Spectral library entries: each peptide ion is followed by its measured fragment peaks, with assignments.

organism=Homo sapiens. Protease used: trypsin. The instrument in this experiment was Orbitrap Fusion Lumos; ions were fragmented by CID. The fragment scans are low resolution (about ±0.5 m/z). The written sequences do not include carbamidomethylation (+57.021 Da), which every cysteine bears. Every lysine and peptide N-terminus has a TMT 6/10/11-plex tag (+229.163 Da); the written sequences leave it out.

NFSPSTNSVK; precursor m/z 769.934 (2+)
-----
230.2:102
316.2:67 a(1)
344.2:265 b(1)
345.2:107
376.3:433 y(1)
377.3:99 y(1) M+1
447.3:131
463.3:176 a(2)
464.3:75
475.4:102 y(2)
491.3:259 b(2)
492.3:169
544.3:121 y(3)-H2O
550.4:102 a(3)
551.3:70
560.3:70 b(3)-H2O
562.4:108 y(3)
563.4:85
578.3:490 b(3)
579.3:336
599.8:185
656.4:69
674.4:68
676.5:107 y(4)
691.5:70
698.1:113
706.3:328
721.3:83
727.1:111
734.5:112
737.4:125
738.4:303
739.7:74
746.0:172
747.1:79
748.3:184
749.0:74
752.4:873
753.6:148
755.5:183
758.4:226
761.7:999 parent-NH3^2
922.9:152
932.1:82
961.5:447 y(7)
962.5:807
977.5:68 b(7)
978.5:93
1048.5:207 y(8)
1049.5:529
1061.5:77
1065.5:160
1146.6:104 b(9)-NH3
1163.6:114 b(9)
1164.6:333
1195.5:74 y(9)
1196.6:348
1310.7:177
1364.9:72
1381.7:397
1382.7:365
1383.7:181
1384.7:261
1385.7:236
-----
Certainty: 99%

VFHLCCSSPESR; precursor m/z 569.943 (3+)
-----
262.1:226 y(2)
307.2:164 b(3)^2
363.8:100 b(4)^2
376.3:119
394.5:67
415.2:69
429.9:117
443.8:245 b(5)^2
456.3:113
474.9:132
476.0:183
478.1:89
488.2:153 y(4)
491.7:141 y(8)^2
493.1:78
509.7:82
512.8:260
514.2:134
523.8:99 b(6)^2
525.1:69
531.5:175
532.2:128
533.5:152
534.6:104
537.6:160
539.4:96
540.5:107
542.5:69
543.2:65
544.2:76
548.6:999 y(9)^2
549.4:467
552.0:200
553.1:120
553.9:439
555.1:197
558.1:284
559.0:450
560.9:305
562.2:147
564.0:169 parent-H2O^3
585.3:70 a(3)
588.6:96
590.5:101
592.8:131
597.9:404
601.8:170 b(8)-H2O^2
610.6:100
613.4:459 b(3)
647.4:166
662.3:217 y(6)
666.7:91
683.0:87
684.3:71
723.9:535 b(10)^2
726.4:149 b(4)
739.9:105
747.3:75
767.1:90
775.3:210
776.1:289
777.2:271
822.3:353 y(7)
982.4:200 y(8)
-----
Certainty: 99%

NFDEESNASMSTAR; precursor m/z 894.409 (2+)
-----
591.2:115
606.3:684 b(3)
675.1:83
702.2:78
721.1:120
735.3:233 b(4)
742.4:89
755.8:87
768.8:98
780.3:85
793.3:93
798.6:110
808.7:79
820.4:115
822.3:207
828.4:84
836.0:157
837.1:184
840.4:141
847.7:114
850.2:116
853.2:185
854.5:149
855.8:124
858.5:103
860.7:258
861.7:202
862.4:342
864.3:373 b(5)
865.2:89 b(5) M+1
866.4:361
868.4:113
870.3:220
871.7:117
872.5:221
875.2:236
876.4:512
879.0:89
880.5:166
885.6:667 parent-H2O^2
908.7:140
924.4:165 y(9)
948.5:582
951.8:89
965.0:99
973.2:176
1017.1:80
1053.4:199 y(10)
1064.3:94
1065.5:110 b(7)
1136.5:87 b(8)
1164.5:197 y(11)-H2O
1182.4:999 y(11)
1186.2:81
1192.3:78
1197.3:225
1205.4:134
1223.6:83 b(9)
1297.4:148 y(12)
1444.5:194 y(13)
1629.6:105
1630.7:196
1631.5:111
1632.5:162
-----
Certainty: 99%

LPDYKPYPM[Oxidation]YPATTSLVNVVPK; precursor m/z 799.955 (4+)
-----
376.3:33 y(1)
473.3:307 y(2)
474.3:64 y(2) M+1
523.4:27
538.5:61 b(5)^2
572.4:158 y(3)
573.4:42 y(3) M+1
574.3:22
630.8:15
668.5:53 b(7)^2
671.5:36 y(4)
683.7:68
687.3:17
699.3:25
722.3:47
728.3:28
737.8:17
760.0:10
766.0:54
766.7:13
773.9:11
780.0:28
784.5:12
785.5:43 y(5)
786.5:17 y(5) M+1
791.6:11
805.0:39
831.4:12
843.1:37
866.6:11
870.4:21
871.8:24
872.5:43
876.2:999
884.6:11
886.8:24
892.8:12
903.3:37
909.2:526
956.6:18
1006.8:15
1012.1:18
1057.5:15
1091.9:34
1092.7:13
1100.7:15
1157.5:38
1207.0:46
1263.9:12
-----
Certainty: 99%